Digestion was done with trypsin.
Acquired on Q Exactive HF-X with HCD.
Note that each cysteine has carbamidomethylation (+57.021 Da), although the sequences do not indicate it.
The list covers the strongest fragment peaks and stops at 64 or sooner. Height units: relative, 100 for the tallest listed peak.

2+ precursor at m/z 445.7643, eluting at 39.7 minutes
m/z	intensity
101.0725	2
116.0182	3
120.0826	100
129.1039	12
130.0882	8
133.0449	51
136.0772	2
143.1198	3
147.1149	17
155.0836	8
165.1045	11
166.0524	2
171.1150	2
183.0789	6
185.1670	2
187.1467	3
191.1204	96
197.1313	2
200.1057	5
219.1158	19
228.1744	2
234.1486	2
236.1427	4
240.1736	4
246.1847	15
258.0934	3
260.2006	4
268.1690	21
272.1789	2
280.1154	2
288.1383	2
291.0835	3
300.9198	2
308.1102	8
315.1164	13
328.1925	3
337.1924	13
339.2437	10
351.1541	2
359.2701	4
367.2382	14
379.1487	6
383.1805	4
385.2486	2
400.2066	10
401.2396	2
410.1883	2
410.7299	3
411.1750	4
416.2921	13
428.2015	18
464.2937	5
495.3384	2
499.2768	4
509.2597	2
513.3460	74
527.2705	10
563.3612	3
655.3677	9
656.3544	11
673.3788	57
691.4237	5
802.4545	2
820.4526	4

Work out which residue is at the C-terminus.
K, that is, lysine.

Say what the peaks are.
120.08 Imm-F; 147.11 y1; 129.10 y1-H2O; 130.09 y1-NH3; 183.08 b2-NH3; 200.11 b2; 464.29 y4; 691.42 y6; 260.20 y2; 563.36 y5; 101.07 Imm-Q; 802.45 y7-NH3

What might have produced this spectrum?
AQQVGFLK, probability 0.98

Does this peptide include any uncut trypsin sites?
Zero missed sites.

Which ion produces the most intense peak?
It is Imm-F at m/z 120.0826: the immonium ion of phenylalanine.

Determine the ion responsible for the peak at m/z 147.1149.
Ion y1 is the peak at m/z 147.1149: the last residue (K), charge 1+.

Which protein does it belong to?
Uncharacterized protein (CKN69_09490, A0A7Z8CX00, Carnobacterium divergens), residues 134 to 141.